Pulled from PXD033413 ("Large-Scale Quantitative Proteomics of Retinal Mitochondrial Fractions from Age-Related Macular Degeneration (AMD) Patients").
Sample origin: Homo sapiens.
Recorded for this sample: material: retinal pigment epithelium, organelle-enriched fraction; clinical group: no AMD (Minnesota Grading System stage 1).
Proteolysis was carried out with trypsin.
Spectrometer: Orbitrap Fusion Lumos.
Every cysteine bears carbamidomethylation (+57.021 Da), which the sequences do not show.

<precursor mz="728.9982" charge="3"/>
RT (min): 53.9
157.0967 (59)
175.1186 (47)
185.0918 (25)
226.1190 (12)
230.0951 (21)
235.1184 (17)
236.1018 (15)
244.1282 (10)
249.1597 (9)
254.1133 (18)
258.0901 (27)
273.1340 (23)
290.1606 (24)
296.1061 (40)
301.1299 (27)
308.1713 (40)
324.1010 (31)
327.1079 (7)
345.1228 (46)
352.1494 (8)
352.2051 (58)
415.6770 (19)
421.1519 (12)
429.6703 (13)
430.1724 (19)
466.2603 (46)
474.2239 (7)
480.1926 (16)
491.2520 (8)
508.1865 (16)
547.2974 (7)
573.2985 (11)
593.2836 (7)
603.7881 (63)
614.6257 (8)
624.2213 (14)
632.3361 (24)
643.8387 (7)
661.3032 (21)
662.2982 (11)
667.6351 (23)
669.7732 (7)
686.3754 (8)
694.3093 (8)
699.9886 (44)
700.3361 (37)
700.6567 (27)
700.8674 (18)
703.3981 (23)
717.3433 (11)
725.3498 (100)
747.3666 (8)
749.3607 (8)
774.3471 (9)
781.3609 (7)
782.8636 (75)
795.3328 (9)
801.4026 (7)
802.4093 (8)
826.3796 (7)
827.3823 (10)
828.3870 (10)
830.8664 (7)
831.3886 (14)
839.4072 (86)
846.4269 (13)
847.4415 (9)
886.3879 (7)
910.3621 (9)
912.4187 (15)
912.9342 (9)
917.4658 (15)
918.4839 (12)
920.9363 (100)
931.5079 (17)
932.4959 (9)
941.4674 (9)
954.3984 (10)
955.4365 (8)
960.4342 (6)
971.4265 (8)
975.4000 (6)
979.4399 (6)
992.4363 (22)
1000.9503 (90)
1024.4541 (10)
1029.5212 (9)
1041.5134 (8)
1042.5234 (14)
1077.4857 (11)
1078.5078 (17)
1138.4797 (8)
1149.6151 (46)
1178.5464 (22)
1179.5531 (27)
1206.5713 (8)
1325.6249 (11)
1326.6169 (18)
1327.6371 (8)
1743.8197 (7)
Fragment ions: 175.1186 y1 +R, 491.2520 y3 +CR, 703.3981 y5 +IV, 352.2051 y5++, 931.5079 y7 +LD, 466.2603 y7++, 1206.5713 y9 +CD, 603.7881 y9++, 661.3032 y10++ +D, 725.3498 y11++ +K, 782.8636 y12++ +D, 839.4072 y13++ +I, 920.9363 y14++ +Y, 1000.9503 y15++ +C, 667.6351 y15+++, 699.9886 y16+++ +P, 185.0918 b2 +SP, 345.1228 b3 +C, 508.1865 b4 +Y, 474.2239 y3-NH3, 686.3754 y5-NH3, 801.4026 y6-NH3, 1029.5212 y8-NH3, 774.3471 y12-NH3++, 912.4187 y14-NH3++, 992.4363 y15-NH3++, 327.1079 b3-H2O, 157.0967 a2, 480.1926 a4, 230.0951 int. PC-CO, 244.1282 int. DK, 258.0901 int. PC, 296.1061 int. CY-CO, 324.1010 int. CY, 421.1519 int. PCY, 802.4093 y6-NH3 isotope
What it could be:
1. SPCYIDKDCDLDIVCRR, probability 99%
Modified residues: only the fixed ones
Elemental formula: C89H145N27O31S3
Theoretical neutral mass: 2183.9762 Da
Error: -1.6 ppm
Share of listed intensity explained: 58%
Bond coverage: 12 of 16
Organism: Homo sapiens
Neutral mass: 2183.973 Da
Order not fixed by the main ion series: C9-D10, L11-D12, I13-V14, C15-R16
Further peaks fit a co-eluting peptide: HYCYPHFTCAVDTENIR (3+), giving 301.1299 b2, 624.2213 b4, 632.3361 y5, 747.3666 y6, 846.4269 y7, 917.4658 y8, 1178.5464 y10